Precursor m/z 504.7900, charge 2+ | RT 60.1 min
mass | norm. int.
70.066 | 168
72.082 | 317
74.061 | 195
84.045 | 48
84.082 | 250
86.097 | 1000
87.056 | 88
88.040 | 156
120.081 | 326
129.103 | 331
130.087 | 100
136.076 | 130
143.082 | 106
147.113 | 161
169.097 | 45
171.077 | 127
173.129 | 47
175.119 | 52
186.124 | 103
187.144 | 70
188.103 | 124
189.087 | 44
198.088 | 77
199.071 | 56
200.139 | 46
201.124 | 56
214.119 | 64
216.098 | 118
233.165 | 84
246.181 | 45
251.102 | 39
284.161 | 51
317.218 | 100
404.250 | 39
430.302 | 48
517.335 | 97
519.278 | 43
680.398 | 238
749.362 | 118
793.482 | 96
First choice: NTIYSIGLK [99%]
Mods: none
Share of listed intensity explained: 62%
Bond coverage: 6 of 8
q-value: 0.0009
Stretches of unproven order: N1-T2, G7-L8
Peak identities: 86.097 imm(L/I), 129.103 y1-H2O, 84.082 imm(K-NH3), 680.398 y6, 74.061 imm(T), 147.113 y1, 136.076 imm(Y), 188.103 a2, 216.098 b2, 130.087 y1-NH3, 317.218 y3, 517.335 y5, 793.482 y7, 87.056 a1, 198.088 b2-H2O, 201.124 internal SI, 199.071 b2-NH3, 430.302 y4, 173.129 internal SI-CO, 251.102 internal YS

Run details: Protease for the digest: trypsin. The instrument used was Q Exactive.